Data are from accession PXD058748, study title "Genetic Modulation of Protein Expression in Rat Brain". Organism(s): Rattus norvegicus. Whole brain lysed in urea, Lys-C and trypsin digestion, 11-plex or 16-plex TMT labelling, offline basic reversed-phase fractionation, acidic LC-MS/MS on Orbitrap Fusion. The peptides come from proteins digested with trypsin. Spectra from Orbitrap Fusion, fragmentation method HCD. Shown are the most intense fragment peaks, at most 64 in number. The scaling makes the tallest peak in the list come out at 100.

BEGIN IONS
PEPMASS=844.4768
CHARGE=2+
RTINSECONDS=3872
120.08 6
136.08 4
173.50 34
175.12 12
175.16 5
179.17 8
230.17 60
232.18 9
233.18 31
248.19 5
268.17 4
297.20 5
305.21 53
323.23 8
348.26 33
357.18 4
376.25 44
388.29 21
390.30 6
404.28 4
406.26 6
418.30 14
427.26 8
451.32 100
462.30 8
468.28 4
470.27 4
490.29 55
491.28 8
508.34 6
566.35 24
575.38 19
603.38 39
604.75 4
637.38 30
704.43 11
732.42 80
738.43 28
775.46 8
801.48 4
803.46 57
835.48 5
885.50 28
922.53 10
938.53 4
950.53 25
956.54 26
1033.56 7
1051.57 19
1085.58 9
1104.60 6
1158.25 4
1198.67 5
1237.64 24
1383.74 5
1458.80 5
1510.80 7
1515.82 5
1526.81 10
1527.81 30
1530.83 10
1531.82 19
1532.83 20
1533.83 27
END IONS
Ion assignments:
* 451.32 = y_1 +K(+304.21)
* 566.35 = y_2 +D
* 637.38 = y_3 +A
* 738.43 = y_4 +T
* 885.50 = y_5 +F
* 956.54 = y_6 +A
* 1085.58 = y_7 +E
* 1198.67 = y_8 +L
* 376.25 = b_1 +(+304.21)-A
* 490.29 = b_2 +N
* 603.38 = b_3 +L
* 732.42 = b_4 +E
* 803.46 = b_5 +A
* 950.53 = b_6 +F
* 1051.57 = b_7 +T
* 1237.64 = b_9 +AD
* 938.53 = y_6-H2O
* 1033.56 = b_7-H2O
* 1104.60 = b_8-H2O
* 348.26 = a_1
* 462.30 = a_2
* 575.38 = a_3
* 704.43 = a_4
* 775.46 = a_5
* 922.53 = a_6
* 835.48 = precursor-H2O^2+
* 357.18 = internal NLE
* 120.08 = Imm-F
* 305.21 = whole tag
Candidate: (+304.21)-ANLEAFTADK(+304.21), probability 0.99
PTMs: a TMTpro tag on the N-terminus and a TMTpro tag on K10
Chemical formula: C63[13C]14H124N14[15N]4O23
Precursor error: -2.8 ppm
Explained intensity: 65%
Bond coverage: 9 of 9
Species: Rattus norvegicus
Order not shown by the fragments: none